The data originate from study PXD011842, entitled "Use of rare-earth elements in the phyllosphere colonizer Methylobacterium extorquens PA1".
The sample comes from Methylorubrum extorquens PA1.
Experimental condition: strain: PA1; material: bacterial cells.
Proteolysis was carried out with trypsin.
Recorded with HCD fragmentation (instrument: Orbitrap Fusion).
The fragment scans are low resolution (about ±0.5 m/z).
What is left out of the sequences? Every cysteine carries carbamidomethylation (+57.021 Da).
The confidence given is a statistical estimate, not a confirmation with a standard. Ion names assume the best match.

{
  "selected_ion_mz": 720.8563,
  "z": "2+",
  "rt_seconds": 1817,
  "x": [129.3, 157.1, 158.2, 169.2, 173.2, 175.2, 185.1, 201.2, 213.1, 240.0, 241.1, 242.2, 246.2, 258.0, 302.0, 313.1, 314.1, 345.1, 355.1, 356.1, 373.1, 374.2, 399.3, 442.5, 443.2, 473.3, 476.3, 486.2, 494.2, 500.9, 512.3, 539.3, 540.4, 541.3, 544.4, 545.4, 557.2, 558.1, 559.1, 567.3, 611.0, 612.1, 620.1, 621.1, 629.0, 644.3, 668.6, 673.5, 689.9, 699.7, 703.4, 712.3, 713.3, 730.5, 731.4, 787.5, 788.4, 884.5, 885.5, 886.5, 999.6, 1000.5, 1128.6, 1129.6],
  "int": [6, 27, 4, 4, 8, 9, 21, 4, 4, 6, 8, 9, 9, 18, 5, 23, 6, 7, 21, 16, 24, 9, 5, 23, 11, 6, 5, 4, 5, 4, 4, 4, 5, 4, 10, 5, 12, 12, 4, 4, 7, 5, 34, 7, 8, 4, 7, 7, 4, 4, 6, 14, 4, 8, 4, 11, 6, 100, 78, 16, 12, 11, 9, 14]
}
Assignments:
- y1, 175.2
- y2, 246.2
- y3, 345.1
- y4, 473.3
- y5, 544.4
- y6, 673.5
- y7, 730.5
- y8, 787.5
- y9, 884.5
- y10, 999.6
- y11, 1128.6
- y12(2+), 629.0
- b2, 185.1
- b3, 313.1
- b5, 557.2
- y12-18(2+), 620.1
- b5-18, 539.3
- b5-17, 540.4
- y1-18 or a2, 157.1
- y7 isotope, 731.4
- y8 isotope, 788.4
Leading candidate: ALQEDPGGEAQVAR (99%)
PTMs: none
Calculated monoisotopic mass: 1439.7005 Da
Precursor mass error: -1.7 ppm
Intensity explained: 44%
Bond coverage: 12 of 13
Measured neutral mass: 1439.698 Da